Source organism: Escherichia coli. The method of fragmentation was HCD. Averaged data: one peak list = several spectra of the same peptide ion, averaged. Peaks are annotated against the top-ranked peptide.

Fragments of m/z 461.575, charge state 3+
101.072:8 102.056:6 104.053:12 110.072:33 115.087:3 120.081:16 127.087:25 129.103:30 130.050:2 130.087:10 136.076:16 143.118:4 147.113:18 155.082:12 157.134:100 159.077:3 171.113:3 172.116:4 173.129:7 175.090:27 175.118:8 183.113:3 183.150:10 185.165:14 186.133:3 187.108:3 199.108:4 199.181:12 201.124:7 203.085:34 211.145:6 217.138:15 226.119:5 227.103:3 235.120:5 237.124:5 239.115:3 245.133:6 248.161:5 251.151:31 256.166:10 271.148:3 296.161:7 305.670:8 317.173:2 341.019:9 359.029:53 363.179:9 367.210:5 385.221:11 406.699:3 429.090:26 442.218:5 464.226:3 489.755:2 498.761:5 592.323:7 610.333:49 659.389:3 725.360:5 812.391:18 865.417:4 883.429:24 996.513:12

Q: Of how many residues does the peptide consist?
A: A total of 13 residues.

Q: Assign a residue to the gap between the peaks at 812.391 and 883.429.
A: The step is 71.038; alanine (A) has residue mass 71.037 and matches it.

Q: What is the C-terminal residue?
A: K, lysine.

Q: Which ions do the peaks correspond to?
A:
101.072,imm. Q
104.053,imm. M
110.072,imm. H
129.103,y1-18
130.087,y1-17
147.113,y1
157.134,a2
159.077,internal AS
175.090,internal AM-28
203.085,internal AM
217.138,internal ML-28
226.119,internal PQ
239.115,internal HT
245.133,internal ML
248.161,y2
256.166,b3
305.670,y5^2
363.179,internal PQH
367.210,y3-18
385.221,y3
406.699,y7^2
442.218,y8^2
464.226,internal PQHT
489.755,y9-18^2
498.761,y9^2
592.323,y5-18
610.333,y5
725.360,y6
812.391,y7
865.417,y8-18
883.429,y8
996.513,y9

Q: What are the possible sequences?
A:
1) AIAMLASDPQHTK, confident

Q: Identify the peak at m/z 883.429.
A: Peak m/z 883.429 -> y8: the last 8 residues (ASDPQHTK), charge 1+.